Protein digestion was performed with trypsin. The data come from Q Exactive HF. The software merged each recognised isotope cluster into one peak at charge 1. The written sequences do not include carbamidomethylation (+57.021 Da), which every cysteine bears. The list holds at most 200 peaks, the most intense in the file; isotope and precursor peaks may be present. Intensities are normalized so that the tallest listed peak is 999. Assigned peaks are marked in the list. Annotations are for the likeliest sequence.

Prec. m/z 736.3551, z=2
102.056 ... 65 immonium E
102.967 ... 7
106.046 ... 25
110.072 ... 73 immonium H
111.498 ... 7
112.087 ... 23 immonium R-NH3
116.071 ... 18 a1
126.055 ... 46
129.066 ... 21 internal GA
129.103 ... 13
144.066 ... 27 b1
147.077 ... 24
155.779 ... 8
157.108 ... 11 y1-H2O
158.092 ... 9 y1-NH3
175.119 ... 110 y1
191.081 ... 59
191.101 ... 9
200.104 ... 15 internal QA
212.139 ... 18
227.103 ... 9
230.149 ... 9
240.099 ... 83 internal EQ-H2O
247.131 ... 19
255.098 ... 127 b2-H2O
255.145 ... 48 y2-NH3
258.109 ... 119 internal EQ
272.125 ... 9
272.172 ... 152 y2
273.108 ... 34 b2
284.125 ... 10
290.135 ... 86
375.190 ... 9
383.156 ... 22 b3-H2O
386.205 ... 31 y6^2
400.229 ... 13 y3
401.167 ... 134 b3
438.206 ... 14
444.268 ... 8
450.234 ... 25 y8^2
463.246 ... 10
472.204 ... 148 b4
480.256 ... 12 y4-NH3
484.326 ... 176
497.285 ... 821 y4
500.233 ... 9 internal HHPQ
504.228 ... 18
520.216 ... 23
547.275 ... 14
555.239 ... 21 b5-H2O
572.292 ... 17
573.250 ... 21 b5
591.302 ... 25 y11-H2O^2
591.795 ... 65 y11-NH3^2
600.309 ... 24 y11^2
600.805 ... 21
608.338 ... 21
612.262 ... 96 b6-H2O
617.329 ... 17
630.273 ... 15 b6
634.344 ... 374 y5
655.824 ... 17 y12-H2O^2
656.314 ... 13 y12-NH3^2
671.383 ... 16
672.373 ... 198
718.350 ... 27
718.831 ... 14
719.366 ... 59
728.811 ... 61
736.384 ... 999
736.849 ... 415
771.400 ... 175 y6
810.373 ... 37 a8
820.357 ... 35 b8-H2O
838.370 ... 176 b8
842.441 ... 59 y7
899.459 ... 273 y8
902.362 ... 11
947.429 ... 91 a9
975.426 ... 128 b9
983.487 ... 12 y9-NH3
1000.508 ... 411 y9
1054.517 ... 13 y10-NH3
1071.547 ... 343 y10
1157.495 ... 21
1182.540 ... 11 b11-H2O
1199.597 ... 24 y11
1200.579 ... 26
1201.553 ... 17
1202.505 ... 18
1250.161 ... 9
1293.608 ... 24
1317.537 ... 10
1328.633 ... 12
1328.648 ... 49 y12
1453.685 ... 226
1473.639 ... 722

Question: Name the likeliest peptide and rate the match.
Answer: (ac)-TEQATGAHHPQPR
P(correct): 99%

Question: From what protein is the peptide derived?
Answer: Acetolactate synthase (ilvB2, A0ABY3YXL5), residues 2 to 14.